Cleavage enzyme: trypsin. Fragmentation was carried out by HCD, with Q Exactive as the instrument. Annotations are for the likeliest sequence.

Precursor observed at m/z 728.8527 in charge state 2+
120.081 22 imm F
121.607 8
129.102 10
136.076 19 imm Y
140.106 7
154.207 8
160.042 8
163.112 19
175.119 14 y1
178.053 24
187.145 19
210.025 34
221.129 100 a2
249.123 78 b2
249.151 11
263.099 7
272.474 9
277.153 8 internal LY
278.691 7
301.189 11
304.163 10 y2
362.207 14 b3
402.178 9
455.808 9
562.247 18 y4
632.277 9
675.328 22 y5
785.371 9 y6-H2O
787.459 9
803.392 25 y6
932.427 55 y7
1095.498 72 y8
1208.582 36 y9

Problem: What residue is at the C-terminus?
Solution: It is arginine (R).

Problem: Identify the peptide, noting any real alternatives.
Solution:
1. TFLYEQLEEER [confident, 99%]

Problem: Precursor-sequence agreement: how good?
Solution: The m/z should be 728.8514 in theory, so the error is +1.8 ppm.

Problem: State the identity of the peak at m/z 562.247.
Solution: That's y4 at m/z 562.247, in other words the last 4 residues (EEER), charge 1+.

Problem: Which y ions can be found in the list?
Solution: y1, y2, y4, y5, y6, y7, y8 and y9.

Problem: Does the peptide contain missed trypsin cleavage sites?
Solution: It has none.